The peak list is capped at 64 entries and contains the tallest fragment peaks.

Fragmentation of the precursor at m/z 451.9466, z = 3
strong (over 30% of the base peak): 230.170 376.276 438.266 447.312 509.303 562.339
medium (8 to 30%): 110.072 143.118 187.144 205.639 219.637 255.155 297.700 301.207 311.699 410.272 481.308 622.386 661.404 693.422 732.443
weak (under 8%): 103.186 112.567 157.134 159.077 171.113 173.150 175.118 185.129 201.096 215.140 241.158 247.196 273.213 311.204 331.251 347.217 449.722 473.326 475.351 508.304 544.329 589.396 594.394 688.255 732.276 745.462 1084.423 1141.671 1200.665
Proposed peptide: [+229.1629]-AHALAVDAK[+229.1629] [99%]
Modified residues: a TMT 6/10/11-plex tag on the N-terminus and a TMT 6/10/11-plex tag on K9
Error: -0.2 ppm
Explained intensity: 90%
Bond coverage: 8 of 8
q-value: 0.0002
Source protein: Focal adhesion kinase 1 (PTK2, Q05397)
Location: 1024-1032
Organism: Homo sapiens
Measured neutral mass: 1352.818 Da
Peptide ends: one end was not made by the enzyme
Peak assignments: 110.072 immonium H, 143.118 int AV-CO, 157.134 int AL-CO, 171.113 int AV, 185.129 int AL, 219.637 b2^2+, 230.170 tag ion, 255.155 b3^2+, 273.213 a1, 301.207 b1, 311.699 b4^2+, 347.217 b5^2+, 376.276 y1, 410.272 a2, 438.266 b2, 447.312 y2, 481.308 a3, 509.303 b3, 544.329 y3-H2O, 562.339 y3, 594.394 a4, 622.386 b4, 661.404 y4, 693.422 b5, 732.443 y5

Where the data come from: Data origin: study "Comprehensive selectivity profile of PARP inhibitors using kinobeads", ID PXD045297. Sampled organism(s): Homo sapiens. Sample conditions: material: lysate mix of HEK293, K-562, HepG2 cells and placenta; method: kinobeads pull-down, TMT labelled. The protease used was trypsin.